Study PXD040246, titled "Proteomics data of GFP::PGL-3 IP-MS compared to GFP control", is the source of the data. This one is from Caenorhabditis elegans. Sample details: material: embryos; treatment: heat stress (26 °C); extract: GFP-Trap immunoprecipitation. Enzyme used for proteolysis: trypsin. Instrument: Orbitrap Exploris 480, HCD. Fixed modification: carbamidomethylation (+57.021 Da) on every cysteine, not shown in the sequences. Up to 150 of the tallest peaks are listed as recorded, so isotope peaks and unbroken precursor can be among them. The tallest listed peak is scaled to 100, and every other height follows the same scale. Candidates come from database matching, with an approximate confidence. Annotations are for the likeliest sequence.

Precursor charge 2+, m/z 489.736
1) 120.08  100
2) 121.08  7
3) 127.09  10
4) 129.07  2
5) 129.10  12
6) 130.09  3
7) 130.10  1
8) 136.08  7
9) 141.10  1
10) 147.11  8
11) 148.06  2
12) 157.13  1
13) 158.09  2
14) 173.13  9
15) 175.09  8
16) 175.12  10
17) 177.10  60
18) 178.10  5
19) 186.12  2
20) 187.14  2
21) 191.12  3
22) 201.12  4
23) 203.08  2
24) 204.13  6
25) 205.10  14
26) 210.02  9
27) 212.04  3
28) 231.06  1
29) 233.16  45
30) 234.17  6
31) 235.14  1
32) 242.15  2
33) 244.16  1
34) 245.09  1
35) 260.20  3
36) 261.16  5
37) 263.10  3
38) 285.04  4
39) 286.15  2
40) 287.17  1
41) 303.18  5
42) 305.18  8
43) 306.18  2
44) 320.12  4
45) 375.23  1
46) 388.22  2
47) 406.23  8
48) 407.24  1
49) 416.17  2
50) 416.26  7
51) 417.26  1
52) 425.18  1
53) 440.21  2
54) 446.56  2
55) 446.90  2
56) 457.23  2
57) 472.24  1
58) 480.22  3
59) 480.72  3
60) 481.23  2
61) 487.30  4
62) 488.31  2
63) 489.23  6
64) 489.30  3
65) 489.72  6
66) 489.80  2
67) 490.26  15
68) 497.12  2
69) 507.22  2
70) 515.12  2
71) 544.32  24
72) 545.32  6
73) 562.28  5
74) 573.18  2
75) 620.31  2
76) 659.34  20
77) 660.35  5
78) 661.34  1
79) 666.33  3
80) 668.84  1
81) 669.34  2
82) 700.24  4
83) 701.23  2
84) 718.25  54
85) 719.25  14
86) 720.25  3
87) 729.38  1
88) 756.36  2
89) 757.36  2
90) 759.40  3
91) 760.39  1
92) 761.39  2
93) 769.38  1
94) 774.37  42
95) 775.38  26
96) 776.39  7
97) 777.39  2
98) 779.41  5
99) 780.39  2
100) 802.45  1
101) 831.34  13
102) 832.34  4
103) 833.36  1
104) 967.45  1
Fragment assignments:
175.12  y1
303.18  y2
416.26  y3
487.30  y4
544.32  y5
659.34  y6
774.37  y7
205.10  b2
320.12  b3
158.09  y1-NH3
286.15  y2-NH3
756.36  y7-H2O
177.10  a2
129.07  int GA
231.06  int DD
242.15  int IQ
263.10  int FD
120.08  imm F
121.08  imm F iso1
178.10  a2 iso1
545.32  y5 iso1
660.35  y6 iso1
757.36  y7-H2O iso1
775.38  y7 iso1
776.39  y7 iso2
777.39  y7 iso3
Ranking:
1. GFDDGAIQR (99%)
PTMs: none
Formula: C41H63N13O15
Calculated mass: 977.4567 Da
Explained intensity: 50%
Bond coverage: 7 of 8
From protein: CNH domain-containing protein (CELE_F01G4.4, I2HAE5)
Species: Caenorhabditis elegans
Neutral mass: 977.457 Da
Residues whose order the peaks leave open: G1-F2